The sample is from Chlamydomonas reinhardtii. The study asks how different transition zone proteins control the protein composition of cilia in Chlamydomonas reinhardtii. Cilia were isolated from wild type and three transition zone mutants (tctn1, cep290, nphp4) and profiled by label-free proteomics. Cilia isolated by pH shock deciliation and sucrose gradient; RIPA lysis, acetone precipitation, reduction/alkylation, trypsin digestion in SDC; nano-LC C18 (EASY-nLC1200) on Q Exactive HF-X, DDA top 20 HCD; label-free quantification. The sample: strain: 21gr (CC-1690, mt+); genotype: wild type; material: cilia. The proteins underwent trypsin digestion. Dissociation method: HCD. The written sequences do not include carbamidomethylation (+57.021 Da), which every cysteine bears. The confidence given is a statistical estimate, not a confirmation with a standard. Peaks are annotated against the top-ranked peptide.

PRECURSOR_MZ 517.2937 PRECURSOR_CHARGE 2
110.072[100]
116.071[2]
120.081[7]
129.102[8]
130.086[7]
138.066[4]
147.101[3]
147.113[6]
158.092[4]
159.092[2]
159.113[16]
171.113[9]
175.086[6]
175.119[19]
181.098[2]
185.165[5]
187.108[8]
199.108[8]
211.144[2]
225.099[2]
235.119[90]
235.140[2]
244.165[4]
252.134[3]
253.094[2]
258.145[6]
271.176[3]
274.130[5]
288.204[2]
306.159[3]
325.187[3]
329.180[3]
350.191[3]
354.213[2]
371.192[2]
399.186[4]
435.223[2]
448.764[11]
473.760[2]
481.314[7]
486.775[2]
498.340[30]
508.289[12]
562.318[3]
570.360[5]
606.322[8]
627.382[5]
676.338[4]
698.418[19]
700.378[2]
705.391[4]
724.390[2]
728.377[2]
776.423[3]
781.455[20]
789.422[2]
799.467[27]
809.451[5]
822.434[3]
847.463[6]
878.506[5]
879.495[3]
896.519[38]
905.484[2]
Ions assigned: {"immonium H": 110.07, "y1-NH3": 158.09, "int(PT-CO)": 171.11, "y1": 175.12, "int(PT-H2O)": 181.10, "int(PT)": 199.11, "int(PL)": 211.14, "b2": 235.12, "y2-NH3": 271.18, "y2": 288.20, "int(PTAE)": 399.19, "y8(2+)": 448.76, "y4-NH3": 481.31, "y4": 498.34, "precursor-H2O(2+)": 508.29, "y5": 627.38, "y6": 698.42, "b7-H2O": 728.38, "y7-H2O": 781.46, "y7": 799.47, "y8-H2O": 878.51, "y8-NH3": 879.50, "y8": 896.52}
Assignment: HPTAEPLLR
Confidence: very high
Competing matches: none close
Chemical formula: C46H76N14O13 | Precursor error: +1.2 ppm | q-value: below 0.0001 | From protein: AAA+ ATPase domain-containing protein (CHLRE_17g747247v5, A0A2K3CS49) | Organism: Chlamydomonas reinhardtii | Measured neutral mass: 1032.573 Da | Order not fixed by the main ion series: P6-L7